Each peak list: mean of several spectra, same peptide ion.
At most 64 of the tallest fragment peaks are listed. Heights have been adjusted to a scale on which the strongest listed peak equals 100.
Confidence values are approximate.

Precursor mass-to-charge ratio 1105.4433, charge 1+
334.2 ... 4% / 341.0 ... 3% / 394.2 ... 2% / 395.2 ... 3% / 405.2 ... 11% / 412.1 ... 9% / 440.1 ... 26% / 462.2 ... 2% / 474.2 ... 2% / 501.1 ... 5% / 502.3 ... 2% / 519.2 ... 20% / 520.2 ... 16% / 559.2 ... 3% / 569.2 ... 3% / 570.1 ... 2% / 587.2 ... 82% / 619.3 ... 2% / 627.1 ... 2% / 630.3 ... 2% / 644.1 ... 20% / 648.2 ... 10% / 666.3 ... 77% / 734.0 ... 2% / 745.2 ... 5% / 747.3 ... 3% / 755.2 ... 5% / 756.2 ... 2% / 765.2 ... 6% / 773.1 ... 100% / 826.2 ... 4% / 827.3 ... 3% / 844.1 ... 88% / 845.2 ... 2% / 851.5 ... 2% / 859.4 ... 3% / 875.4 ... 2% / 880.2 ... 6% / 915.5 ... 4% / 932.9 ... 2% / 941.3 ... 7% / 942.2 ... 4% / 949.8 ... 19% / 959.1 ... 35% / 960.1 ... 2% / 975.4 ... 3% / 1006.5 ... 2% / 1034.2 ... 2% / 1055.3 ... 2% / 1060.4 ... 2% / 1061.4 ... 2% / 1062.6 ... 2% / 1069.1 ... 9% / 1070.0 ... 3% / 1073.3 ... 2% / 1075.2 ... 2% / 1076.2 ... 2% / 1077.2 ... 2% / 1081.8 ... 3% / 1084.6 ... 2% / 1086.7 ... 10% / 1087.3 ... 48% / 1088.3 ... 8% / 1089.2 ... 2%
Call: Q(pyro)NDVFGEADQ, probability 99%
Modifications: cyclisation to pyroglutamate on Q1
Molecular formula: C46H64N12O20
Cleavages seen: 6 of 9
From protein: Rab GDP dissociation inhibitor alpha (Gdi1, P50398)
Protein's organism: Rattus norvegicus
Order not shown by the fragments: Q1-V4
Peak assignments: 440.1 = b4; 519.2 = y5; 587.2 = b5; 644.1 = b6; 648.2 = y6-H2O; 666.3 = y6; 773.1 = b7; 844.1 = b8; 845.2 = b8 isotope; 959.1 = b9; 960.1 = b9 isotope; 1087.3 = precursor-H2O

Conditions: The sample was taken from Rattus norvegicus. Fragmentation type: CID. Fragments were measured at unit resolution, so match them within 0.5 m/z.